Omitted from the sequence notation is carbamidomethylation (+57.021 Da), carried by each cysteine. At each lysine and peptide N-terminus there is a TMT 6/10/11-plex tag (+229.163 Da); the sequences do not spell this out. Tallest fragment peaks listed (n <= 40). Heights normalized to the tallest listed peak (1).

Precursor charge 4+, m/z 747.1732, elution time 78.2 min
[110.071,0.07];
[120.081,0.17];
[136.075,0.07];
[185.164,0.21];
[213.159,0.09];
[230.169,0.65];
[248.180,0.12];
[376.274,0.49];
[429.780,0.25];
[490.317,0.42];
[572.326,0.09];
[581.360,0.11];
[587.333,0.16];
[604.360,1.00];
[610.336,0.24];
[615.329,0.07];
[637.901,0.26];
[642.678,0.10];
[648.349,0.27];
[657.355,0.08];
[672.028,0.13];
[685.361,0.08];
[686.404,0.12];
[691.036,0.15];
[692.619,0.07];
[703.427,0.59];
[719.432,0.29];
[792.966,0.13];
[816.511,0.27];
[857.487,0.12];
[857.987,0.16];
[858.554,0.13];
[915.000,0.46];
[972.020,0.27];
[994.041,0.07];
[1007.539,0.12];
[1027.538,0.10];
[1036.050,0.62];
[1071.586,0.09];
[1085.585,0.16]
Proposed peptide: RKDGVFLYFEDNAGVIVNNK
Posterior probability: 98%
Modified residues: only the fixed ones
Precursor error: -1.9 ppm
Source protein: Large ribosomal subunit protein uL14 (Rpl23, P62830)
Protein positions: 90-109
Protein's organism: Mus musculus
Assigned peaks:
immonium F 120.081
immonium Y 136.075
int. VI-CO 185.164
int. VI 213.159
intact tag 230.169
y1 376.274
b3^2 429.780
y2 490.317
b6^2 581.360
y3-NH3 587.333
y3 604.360
b11^3 610.336
b7^2 637.901
b12^3 648.349
b13^3 672.028
y4-NH3 686.404
b14^3 691.036
y4 703.427
b8^2 719.432
b9^2 792.966
y5 816.511
b10^2 857.487
b10^2 isotope 857.987
b3 858.554
b11^2 915.000
b12^2 972.020
b13^2 1007.539
b14-NH3^2 1027.538
b14^2 1036.050
b15^2 1085.585

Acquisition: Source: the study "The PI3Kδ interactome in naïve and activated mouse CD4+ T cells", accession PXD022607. Organism(s): Mus musculus. Sample details: material: CD4+ T cell blasts; extract: streptavidin affinity purification; mixed: p110δ-AviTag vs control pull-down, unstimulated vs TCR-stimulated. The peptides come from proteins digested with trypsin. Instrument = Q Exactive Plus; fragmentation = HCD.